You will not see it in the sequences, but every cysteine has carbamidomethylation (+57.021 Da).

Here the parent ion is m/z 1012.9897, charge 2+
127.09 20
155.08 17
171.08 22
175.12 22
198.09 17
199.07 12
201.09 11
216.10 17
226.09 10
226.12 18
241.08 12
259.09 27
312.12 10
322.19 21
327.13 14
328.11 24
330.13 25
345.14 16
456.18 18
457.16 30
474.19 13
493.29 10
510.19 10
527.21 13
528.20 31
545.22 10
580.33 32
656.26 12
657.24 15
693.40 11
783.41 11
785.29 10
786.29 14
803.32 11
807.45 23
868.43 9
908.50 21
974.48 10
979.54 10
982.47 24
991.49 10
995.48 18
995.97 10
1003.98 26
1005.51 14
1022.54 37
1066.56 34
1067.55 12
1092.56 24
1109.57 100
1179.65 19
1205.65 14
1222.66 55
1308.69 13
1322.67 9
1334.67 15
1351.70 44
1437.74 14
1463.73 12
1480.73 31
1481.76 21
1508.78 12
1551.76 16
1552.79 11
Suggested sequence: QSEEAEELSNTNLSK(carb)FR (good)
Molecular formula: C83H133N25O34
Error: +10.0 ppm
Share of listed intensity explained: 71%
Bond coverage: 15 of 16
Order not fixed by the main ion series: Q1-S2
Peak labels:
1109.57 y9
1222.66 y10
1351.70 y11
1022.54 y8
580.33 y4
1480.73 y12
528.20 b5-NH3
457.16 b4-NH3
259.09 internal EE
1003.98 parent-H2O²⁺
330.13 internal EEA
1092.56 y9-NH3
328.11 b3-NH3
807.45 y6
175.12 y1
908.50 y7
322.19 y2
456.18 b4-H2O
198.09 b2-H2O
216.10 b2
345.14 b3
1334.67 y11-NH3
657.24 b6-NH3
327.13 b3-H2O
1005.51 y8-NH3
786.29 b7-NH3
1205.65 y10-NH3
527.21 b5-H2O
474.19 b4
241.08 internal EE-H2O
1463.73 y12-NH3
656.26 b6-H2O
199.07 b2-NH3
201.09 internal EA
803.32 b7
693.40 y5
312.12 internal EEA-H2O
493.29 y3
785.29 b7-H2O
545.22 b5

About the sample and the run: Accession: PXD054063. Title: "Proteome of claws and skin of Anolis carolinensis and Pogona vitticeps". Organisms in this study: Anolis carolinensis and Pogona vitticeps. Sample details: material: back skin. Protein cleavage by trypsin. Instrument and fragmentation method: Orbitrap Exploris 480, HCD.